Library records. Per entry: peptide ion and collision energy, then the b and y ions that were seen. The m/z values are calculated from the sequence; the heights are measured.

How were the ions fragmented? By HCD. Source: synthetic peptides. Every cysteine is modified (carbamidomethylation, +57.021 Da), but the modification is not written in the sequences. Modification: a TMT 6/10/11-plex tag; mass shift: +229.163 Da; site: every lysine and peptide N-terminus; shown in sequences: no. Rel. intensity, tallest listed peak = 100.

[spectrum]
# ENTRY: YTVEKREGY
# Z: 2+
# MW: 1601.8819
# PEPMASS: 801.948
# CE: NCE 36
mass/charge, rel. int., annotation
393.234, 41, b1
441.256, 32, y5++
494.281, 28, b2
524.246, 8, y4
593.350, 26, b3
605.835, 9, y8++
618.379, 28, b6++
682.901, 22, b7++
711.411, 12, b8++
722.392, 49, b4
881.504, 100, y5
1010.547, 30, y6
1109.615, 29, y7
1210.663, 79, y8

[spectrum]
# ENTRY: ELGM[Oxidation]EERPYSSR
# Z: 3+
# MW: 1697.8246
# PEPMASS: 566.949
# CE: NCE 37
mass/charge, rel. int., annotation
175.119, 27, y1
262.151, 4, y2
305.153, 15, y5++
349.183, 8, y3
359.213, 19, b1
383.204, 27, y6++
447.725, 100, y7++
472.297, 10, b2
512.246, 18, y4
529.318, 29, b3
609.299, 82, y5
670.817, 4, y11++
675.832, 3, b9++
676.354, 9, b4
719.348, 4, b10++
762.864, 5, b11++
765.400, 1, y6
805.396, 8, b5
934.439, 3, b6

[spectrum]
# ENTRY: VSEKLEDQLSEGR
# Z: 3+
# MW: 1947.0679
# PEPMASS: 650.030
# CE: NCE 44
mass/charge, rel. int., annotation
175.119, 60, y1
232.140, 100, y2
329.239, 47, b1
361.183, 14, y3
416.271, 25, b2
448.215, 20, y4
451.789, 29, b4++
508.331, 12, b5++
545.313, 37, b3
561.299, 16, y5
572.853, 11, b6++
630.366, 54, b7++
689.358, 70, y6
694.395, 10, b8++
804.385, 14, y7
810.426, 2, y12++
933.427, 8, y8
1046.511, 8, y9
1259.725, 2, b7

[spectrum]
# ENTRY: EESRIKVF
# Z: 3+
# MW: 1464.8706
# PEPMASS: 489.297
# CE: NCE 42
mass/charge, rel. int., annotation
166.086, 25, y1
265.155, 11, y2
359.213, 67, b1
366.198, 41, b4++
422.740, 5, b5++
446.303, 4, y5++
488.255, 100, b2
489.819, 78, y6++
554.340, 27, y7++
575.287, 28, b3
622.413, 45, y3
731.389, 3, b4
735.497, 20, y4
844.473, 18, b5

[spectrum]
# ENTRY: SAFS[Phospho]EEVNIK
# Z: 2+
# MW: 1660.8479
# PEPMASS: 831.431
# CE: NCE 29
mass/charge, rel. int., annotation
317.202, 33, b1
376.276, 100, y1
388.239, 42, b2
489.360, 28, y2
535.308, 22, b3
603.403, 36, y3
702.471, 22, y4
960.556, 15, y6
1059.460, 7, b7

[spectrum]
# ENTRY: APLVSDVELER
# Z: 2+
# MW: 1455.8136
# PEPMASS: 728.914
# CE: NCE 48
mass/charge, rel. int., annotation
175.119, 100, y1
301.207, 74, b1
304.162, 12, y2
398.260, 12, b2
417.246, 24, y3
511.344, 33, b3
546.288, 4, y4
610.413, 8, b4
645.357, 31, y5
697.445, 2, b5
760.384, 3, y6
812.472, 21, b6
847.416, 4, y7
911.540, 2, b7
946.484, 3, y8
1040.583, 2, b8
1059.568, 2, y9
1156.621, 6, y10

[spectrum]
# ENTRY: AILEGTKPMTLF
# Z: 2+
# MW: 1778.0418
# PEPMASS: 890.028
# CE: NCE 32
mass/charge, rel. int., annotation
279.170, 1, y2
301.207, 39, b1
414.291, 46, b2
527.375, 30, b3
586.376, 78, b7++
608.311, 20, y5
634.903, 5, b8++
656.418, 39, b4
700.423, 42, b9++
713.440, 8, b5
750.947, 91, b10++
807.489, 100, b11++
814.487, 11, b6
965.569, 12, y6
1066.617, 6, y7
1123.638, 32, y8
1171.745, 19, b7
1252.681, 21, y9
1365.765, 27, y10
1399.838, 1, b9
1478.849, 14, y11
1500.886, 1, b10